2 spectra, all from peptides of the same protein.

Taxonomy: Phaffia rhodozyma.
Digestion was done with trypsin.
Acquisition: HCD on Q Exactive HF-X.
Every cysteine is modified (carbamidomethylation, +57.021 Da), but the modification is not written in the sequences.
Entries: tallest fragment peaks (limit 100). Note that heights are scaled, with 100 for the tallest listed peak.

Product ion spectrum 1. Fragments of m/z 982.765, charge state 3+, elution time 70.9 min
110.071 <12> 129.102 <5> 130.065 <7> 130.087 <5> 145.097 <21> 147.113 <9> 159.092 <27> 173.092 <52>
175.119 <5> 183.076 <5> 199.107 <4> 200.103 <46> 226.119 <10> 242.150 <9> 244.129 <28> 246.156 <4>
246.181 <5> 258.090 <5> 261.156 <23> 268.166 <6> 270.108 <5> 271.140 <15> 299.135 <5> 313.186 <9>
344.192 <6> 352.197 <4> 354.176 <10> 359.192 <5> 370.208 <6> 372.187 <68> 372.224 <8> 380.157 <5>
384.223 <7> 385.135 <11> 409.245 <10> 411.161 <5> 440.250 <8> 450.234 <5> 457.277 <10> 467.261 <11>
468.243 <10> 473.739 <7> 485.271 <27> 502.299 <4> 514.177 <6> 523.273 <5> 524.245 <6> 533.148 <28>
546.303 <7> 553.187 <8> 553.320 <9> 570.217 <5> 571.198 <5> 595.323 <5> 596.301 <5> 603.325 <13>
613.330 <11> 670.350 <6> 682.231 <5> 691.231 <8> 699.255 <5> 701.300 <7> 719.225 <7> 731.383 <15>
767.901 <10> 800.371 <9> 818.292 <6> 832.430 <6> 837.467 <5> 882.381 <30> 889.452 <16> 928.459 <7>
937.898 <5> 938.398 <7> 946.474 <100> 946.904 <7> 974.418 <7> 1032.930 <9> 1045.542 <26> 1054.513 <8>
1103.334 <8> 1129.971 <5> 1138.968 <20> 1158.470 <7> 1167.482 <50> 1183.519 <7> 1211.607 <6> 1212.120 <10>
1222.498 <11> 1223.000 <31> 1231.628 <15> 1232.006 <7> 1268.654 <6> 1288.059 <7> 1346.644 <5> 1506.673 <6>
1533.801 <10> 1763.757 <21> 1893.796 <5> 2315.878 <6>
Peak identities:
m/z 147.11: y1
m/z 246.18: y2
m/z 409.25: y3
m/z 546.30: y4
m/z 603.33: y5
m/z 731.38: y7
m/z 832.43: y8
m/z 889.45: y9
m/z 946.47: y10
m/z 473.74: y10^2+
m/z 1045.54: y11
m/z 523.27: y11^2+
m/z 1231.63: y12
m/z 1346.64: y13
m/z 1506.67: y14
m/z 1763.76: y16
m/z 882.38: y16^2+
m/z 946.90: y17^2+
m/z 1032.93: y19^2+
m/z 1138.97: y21^2+
m/z 1167.48: y22^2+
m/z 1288.06: y24^2+
m/z 173.09: b2
m/z 244.13: b3
m/z 372.19: b4
m/z 485.27: b5
m/z 613.33: b6
m/z 670.35: b7
m/z 1183.52: b12
m/z 129.10: y1-18
m/z 130.09: y1-17
m/z 928.46: y10-18
m/z 937.90: y17-18^2+
m/z 938.40: y17-17^2+
m/z 1129.97: y21-18^2+
m/z 1158.47: y22-18^2+
m/z 1222.50: y23-18^2+
m/z 1223.00: y23-17^2+
m/z 226.12: b3-18
m/z 354.18: b4-18
m/z 467.26: b5-18
m/z 468.24: b5-17
m/z 595.32: b6-18
m/z 596.30: b6-17
m/z 145.10: a2
m/z 344.19: a4
m/z 457.28: a5
m/z 200.10: int. AQ
m/z 242.15: int. QI
m/z 258.09: int. PC
m/z 270.11: int. GPN(deam)
m/z 271.14: int. AAQ
m/z 313.19: int. AQI
m/z 370.21: int. QIQ
m/z 384.22: int. AAQI
m/z 385.14: int. PN(deam)GD
m/z 514.18: int. PN(deam)GDE
m/z 533.15: int. PCCD
m/z 719.23: int. PCCDW
m/z 818.29: int. PCCDWV
m/z 110.07: imm. H
m/z 159.09: imm. W
Candidates:
* TAAQIQGPN(deam)GDEPCCDWVGGTGAGHYVK - 0.95

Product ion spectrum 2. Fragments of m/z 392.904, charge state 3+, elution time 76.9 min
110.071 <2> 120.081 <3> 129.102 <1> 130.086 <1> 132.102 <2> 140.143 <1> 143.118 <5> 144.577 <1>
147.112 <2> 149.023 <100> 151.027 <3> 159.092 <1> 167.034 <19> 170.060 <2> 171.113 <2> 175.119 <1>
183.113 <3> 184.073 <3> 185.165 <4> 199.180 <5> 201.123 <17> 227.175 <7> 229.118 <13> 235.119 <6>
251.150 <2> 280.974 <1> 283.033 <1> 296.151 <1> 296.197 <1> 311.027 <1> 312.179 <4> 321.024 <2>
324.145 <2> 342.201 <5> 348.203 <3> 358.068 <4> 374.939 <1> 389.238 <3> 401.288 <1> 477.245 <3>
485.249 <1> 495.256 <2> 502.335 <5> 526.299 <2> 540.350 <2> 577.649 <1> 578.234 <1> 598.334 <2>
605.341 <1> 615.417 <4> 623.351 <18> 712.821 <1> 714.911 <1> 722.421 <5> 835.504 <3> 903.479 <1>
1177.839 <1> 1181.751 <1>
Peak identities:
m/z 147.11: y1
m/z 389.24: y3
m/z 526.30: y4
m/z 623.35: y5
m/z 312.18: y5^2+
m/z 722.42: y6
m/z 835.50: y7
m/z 229.12: b2
m/z 342.20: b3
m/z 129.10: y1-18
m/z 130.09: y1-17
m/z 605.34: y5-18
m/z 201.12: a2
m/z 348.20: int. PHL
m/z 477.25: int. PHLE
m/z 110.07: imm. H
Candidates:
* IDLLVPHLEK - 0.99

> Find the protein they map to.
6-phosphogluconate dehydrogenase, decarboxylating (A0A0F7SL06).

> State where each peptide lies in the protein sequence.
IDLLVPHLEK (84-93), TAAQIQGPNGDEPCCDWVGGTGAGHYVK (159-186).

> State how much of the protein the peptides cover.
38 of 492 residues, which is 8%.